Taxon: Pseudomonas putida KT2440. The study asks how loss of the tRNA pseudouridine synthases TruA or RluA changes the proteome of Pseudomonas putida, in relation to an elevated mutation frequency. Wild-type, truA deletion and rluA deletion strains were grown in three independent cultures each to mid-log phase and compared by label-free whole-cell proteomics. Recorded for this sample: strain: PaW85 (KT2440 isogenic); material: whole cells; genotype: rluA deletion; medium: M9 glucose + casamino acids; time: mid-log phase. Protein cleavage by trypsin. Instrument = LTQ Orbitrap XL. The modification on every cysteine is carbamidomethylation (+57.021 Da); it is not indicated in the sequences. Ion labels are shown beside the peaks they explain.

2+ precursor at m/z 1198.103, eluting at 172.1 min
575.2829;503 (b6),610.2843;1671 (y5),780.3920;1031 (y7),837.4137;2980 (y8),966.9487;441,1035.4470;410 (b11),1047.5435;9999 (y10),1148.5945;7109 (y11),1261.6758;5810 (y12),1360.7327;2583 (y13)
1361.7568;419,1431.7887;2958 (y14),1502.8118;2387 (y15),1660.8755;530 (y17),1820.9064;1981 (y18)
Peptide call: FVEAGACGTAAVITPIGGIEYNGK
Certainty: 90%
Mods: only the fixed ones
Share of listed intensity explained: 98%
Bonds covered: 11 of 23
Species: Pseudomonas putida
Order not shown by the fragments: F1-A6, G8-T9, P15-I16, G18-I19, E20-K24